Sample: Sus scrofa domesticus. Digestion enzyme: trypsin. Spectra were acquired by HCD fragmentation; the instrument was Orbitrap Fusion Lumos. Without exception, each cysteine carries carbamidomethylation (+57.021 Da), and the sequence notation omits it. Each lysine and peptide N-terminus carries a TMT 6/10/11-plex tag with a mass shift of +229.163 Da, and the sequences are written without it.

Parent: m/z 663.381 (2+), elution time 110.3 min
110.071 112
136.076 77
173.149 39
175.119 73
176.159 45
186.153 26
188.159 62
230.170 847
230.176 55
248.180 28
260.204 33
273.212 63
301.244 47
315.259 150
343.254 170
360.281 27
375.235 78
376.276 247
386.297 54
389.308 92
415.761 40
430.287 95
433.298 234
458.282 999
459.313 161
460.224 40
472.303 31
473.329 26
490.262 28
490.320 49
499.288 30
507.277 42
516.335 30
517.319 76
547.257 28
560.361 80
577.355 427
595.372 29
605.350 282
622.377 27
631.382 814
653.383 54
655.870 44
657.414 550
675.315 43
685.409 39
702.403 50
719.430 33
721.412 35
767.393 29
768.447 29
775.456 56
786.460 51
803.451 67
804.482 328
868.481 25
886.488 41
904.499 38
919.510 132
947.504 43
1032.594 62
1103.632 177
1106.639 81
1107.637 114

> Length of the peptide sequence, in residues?
Residues: 7.

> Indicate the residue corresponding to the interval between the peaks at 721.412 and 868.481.
Difference 147.069, in line with phenylalanine (F) (residue mass 147.068).

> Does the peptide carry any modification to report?
Yes, report oxidation on M6.

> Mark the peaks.
- 376.276: y1 +K
- 721.412: y4 +PTM[+15.9949]
- 868.481: y5 +F
- 343.254: b1 +L
- 458.282: b2 +D
- 605.350: b3 +F
- 702.403: b4 +P
- 803.451: b5 +T
- 459.313: y2-CH4SO
- 560.361: y3-CH4SO
- 657.414: y4-CH4SO
- 804.482: y5-CH4SO
- 919.510: y6-CH4SO
- 886.488: b6-CH4SO
- 315.259: a1
- 430.287: a2
- 577.355: a3
- 775.456: a5
- 631.382: parent-CH4SO(2+)
- 230.170: intact tag

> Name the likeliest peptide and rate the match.
LDFPTM[+15.9949]K
P(correct): 0.99
Also possible: none close
Probably mixed in: DDSQNTAYLQMDSLR, charge 3, m/z 662.65; its peaks: y1 175.119, y3 375.235, b2 460.224, y4 490.262, b3 547.257, b4 675.315